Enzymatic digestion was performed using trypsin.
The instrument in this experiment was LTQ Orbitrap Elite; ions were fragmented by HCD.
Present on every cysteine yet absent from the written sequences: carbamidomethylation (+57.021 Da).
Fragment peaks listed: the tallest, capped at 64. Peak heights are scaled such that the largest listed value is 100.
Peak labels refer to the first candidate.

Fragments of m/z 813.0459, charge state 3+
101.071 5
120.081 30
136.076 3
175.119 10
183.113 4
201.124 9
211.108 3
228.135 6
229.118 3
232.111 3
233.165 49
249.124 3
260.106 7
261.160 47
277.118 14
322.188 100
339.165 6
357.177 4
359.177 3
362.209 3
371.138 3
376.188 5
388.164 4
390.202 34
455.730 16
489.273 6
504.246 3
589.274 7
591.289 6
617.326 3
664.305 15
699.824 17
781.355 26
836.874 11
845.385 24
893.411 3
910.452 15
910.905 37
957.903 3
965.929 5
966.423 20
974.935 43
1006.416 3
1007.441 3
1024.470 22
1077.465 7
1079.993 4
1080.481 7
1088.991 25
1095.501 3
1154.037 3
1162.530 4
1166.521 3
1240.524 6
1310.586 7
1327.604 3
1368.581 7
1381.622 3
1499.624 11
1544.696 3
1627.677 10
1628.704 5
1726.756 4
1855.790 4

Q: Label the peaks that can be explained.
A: 322.188 y2 | 233.165 a2 | 261.160 b2 | 974.935 y17^2 | 910.905 y16^2 | 390.202 b3 | 120.081 immonium F | 1088.991 y19^2 | 1024.470 y18^2 | 966.423 y17-NH3^2 | 699.824 y13^2 | 455.730 y7^2 | 664.305 y12^2 | 910.452 y7 | 277.118 internal FE | 175.119 y1 | 201.124 internal EV-CO | 1310.586 y12-NH3 | 1080.481 y19-NH3^2 | 591.289 y5 | 228.135 internal VQ | 489.273 b4 | 339.165 internal EVQ-H2O | 965.929 y17-H2O^2 | 101.071 immonium Q | 376.188 internal FEV | 1162.530 y20^2 | 1079.993 y19-H2O^2 | 357.177 internal EVQ | 362.209 a3 | 211.108 internal EV-H2O | 1166.521 y10-NH3 | 229.118 internal EV | 504.246 internal FEVQ | 1327.604 y12 | 617.326 b5 | 249.124 internal FE-CO | 1381.622 y13-NH3 | 136.076 immonium Y

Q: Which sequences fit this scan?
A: LFEVQM[Oxidation]QFAGSASDYRGPDFR [confident, 99%]